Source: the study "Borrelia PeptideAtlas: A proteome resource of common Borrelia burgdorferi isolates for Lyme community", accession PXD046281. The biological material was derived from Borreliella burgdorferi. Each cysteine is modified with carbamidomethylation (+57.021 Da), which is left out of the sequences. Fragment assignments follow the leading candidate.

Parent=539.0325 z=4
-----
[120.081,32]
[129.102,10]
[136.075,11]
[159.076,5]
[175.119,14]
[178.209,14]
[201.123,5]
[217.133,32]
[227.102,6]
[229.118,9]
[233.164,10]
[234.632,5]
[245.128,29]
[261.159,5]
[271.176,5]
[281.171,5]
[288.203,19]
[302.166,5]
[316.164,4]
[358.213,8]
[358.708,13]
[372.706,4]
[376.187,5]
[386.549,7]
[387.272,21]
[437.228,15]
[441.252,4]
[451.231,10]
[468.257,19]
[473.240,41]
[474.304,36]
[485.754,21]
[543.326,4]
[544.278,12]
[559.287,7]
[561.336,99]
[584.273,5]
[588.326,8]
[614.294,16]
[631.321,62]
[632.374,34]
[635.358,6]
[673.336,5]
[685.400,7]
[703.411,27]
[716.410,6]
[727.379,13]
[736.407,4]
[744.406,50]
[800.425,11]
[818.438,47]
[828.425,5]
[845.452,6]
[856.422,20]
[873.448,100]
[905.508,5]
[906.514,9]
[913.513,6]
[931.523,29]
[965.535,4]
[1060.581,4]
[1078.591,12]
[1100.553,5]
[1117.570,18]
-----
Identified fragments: none made
Best hit: unassigned